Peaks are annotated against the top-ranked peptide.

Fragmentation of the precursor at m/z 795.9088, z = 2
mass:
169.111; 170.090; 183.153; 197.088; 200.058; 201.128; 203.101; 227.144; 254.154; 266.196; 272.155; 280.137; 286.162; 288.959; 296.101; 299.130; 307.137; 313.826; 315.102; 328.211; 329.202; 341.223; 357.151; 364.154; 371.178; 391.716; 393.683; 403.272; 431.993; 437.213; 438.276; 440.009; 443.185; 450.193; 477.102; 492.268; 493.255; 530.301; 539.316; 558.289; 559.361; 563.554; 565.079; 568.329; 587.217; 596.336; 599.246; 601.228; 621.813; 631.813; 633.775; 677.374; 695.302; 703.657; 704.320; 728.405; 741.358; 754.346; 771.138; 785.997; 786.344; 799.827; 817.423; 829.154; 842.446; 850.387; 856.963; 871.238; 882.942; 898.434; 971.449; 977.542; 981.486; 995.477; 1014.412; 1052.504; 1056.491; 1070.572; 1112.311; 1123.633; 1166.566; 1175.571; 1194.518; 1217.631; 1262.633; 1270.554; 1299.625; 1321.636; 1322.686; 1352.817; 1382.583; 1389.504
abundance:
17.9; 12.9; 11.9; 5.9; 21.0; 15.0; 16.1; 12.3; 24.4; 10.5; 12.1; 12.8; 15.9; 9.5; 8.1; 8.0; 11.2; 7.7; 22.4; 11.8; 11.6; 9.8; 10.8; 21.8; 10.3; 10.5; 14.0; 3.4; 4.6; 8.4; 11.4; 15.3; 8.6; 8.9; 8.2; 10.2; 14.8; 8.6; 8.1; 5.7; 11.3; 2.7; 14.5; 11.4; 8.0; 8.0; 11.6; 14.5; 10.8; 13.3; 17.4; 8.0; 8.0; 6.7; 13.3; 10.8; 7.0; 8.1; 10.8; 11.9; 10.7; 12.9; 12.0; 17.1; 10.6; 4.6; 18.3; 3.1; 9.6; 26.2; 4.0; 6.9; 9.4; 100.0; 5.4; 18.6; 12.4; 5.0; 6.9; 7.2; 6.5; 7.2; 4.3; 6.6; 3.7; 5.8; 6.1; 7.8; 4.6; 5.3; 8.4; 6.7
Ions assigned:
898.434: y10
995.477: y11 +P
1052.504: y12 +G
1262.633: y14 +PI
631.813: y14++
539.316: b6
596.336: b7 +G
254.154: b3-H2O
1070.572: b13-H2O
Call: GLTGPIGPP(ox)GPAGAP(ox)GDK
Est. probability: 0.35

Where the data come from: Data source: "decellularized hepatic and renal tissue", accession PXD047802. Sample origin: Mus musculus. The study characterizes the extracellular matrix proteome (matrisome) of mouse liver and kidney scaffolds produced by whole-organ perfusion decellularization. Decellularized liver and kidney scaffolds were analyzed by label-free shotgun proteomics to compare tissue-specific matrisome composition. Proteins were subjected to digestion with trypsin. The measurements were made on impact II.